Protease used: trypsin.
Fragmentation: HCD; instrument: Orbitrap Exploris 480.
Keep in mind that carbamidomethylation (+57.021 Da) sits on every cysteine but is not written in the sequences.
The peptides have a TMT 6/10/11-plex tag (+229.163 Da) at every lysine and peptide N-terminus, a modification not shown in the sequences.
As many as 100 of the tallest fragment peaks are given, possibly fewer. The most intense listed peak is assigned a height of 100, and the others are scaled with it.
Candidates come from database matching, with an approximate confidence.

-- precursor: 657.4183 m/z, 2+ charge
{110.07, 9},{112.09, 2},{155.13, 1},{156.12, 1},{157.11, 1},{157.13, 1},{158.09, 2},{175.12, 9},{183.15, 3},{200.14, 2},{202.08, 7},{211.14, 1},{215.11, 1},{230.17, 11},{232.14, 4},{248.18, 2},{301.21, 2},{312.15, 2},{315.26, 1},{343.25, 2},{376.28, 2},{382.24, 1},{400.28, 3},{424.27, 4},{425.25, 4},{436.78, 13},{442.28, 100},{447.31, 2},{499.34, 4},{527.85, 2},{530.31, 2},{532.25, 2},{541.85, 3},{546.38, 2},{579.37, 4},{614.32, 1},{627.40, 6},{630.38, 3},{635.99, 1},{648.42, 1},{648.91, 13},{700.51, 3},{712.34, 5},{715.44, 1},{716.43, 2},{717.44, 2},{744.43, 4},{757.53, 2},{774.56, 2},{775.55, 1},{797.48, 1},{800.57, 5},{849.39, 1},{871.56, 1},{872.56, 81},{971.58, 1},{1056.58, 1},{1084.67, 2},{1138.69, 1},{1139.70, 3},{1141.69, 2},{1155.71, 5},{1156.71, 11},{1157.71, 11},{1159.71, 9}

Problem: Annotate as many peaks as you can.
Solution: y1 +R (175.12) | y2 +G (232.14) | y4 +PI (442.28) | y6 +GD (614.32) | y7 +K (971.58) | b1 +L (343.25) | b2 +K (700.51) | b3 +G (757.53) | b4 +D (872.56) | b4++ (436.78) | b6++ +PI (541.85) | y1-H2O (157.11) | y1-NH3 (158.09) | y2-NH3 (215.11) | y4-H2O (424.27) | y4-NH3 (425.25) | a1 (315.26) | p-H2O++ (648.42) | p-NH3++ (648.91) | int. PI-CO (183.15) | int. PI (211.14) | int. KGD (530.31) | immonium R-NH3 (112.09) | whole tag (230.17)

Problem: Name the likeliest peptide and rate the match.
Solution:
* LKGDPIGR [very strong]

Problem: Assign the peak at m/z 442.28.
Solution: That's y4 at m/z 442.28, in other words the last 4 residues (PIGR), charge 1+.

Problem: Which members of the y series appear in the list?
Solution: y1, y2, y4, y6 and y7.